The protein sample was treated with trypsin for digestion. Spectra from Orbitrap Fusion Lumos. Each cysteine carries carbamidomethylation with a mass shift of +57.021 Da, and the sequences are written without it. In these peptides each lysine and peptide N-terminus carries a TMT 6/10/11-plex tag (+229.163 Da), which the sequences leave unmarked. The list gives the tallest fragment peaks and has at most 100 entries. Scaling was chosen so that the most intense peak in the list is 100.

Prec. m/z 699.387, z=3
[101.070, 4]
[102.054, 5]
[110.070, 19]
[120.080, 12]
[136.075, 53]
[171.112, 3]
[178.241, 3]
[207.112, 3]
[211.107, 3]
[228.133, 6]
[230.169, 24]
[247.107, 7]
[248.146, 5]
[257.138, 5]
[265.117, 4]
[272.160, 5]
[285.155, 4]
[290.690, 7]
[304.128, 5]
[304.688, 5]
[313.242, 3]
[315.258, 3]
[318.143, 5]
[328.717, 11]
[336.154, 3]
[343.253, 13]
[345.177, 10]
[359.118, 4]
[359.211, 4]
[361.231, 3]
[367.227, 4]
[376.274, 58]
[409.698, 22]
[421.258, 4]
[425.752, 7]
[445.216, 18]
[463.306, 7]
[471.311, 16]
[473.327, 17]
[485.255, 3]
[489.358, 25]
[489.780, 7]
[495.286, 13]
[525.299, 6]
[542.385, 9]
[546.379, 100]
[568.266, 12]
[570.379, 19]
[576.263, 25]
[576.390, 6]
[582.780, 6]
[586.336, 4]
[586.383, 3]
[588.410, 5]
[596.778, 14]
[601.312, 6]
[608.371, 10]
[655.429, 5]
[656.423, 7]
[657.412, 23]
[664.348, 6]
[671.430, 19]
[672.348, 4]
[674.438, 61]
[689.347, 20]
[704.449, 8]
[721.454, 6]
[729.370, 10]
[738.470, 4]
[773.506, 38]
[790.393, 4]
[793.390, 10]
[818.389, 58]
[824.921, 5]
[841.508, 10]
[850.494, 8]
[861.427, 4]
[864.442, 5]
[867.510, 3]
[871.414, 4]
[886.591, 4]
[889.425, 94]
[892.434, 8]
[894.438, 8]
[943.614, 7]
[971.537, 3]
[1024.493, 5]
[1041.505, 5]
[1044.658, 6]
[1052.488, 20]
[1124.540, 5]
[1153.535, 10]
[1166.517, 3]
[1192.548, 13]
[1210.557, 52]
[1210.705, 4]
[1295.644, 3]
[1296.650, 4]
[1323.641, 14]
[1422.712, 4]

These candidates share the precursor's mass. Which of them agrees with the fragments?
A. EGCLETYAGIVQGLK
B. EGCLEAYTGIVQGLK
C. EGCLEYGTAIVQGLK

EGCLEAYTGIVQGLK, candidate B. Totals of matched b and y ions: 15 for A, 18 for B and 13 for C.

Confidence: secure
Explained peaks:
546.379,y3
889.425,b6
674.438,y4
376.274,y1
818.389,b5
136.075,Imm-Y
1210.557,b9
773.506,y5
576.263,b3
489.358,y2
230.169,whole tag
657.412,y4-NH3
689.347,b4
1052.488,b7
1323.641,b10
1192.548,b9-H2O
1153.535,b8
943.614,y7
656.423,y4-H2O
247.107,int(YT-H2O)
1044.658,y8
228.133,int(VQ)
318.143,int(AYT-H2O)
1024.493,a7
102.054,Imm-E
272.160,int(TGI)
285.155,int(VQG)
886.591,y6
265.117,int(YT)
1296.650,a10 13C
1422.712,b11
359.211,b1
790.393,a5
861.427,a6
101.070,Imm-Q
871.414,b6-H2O
171.112,int(GI)
1295.644,a10
336.154,int(AYT)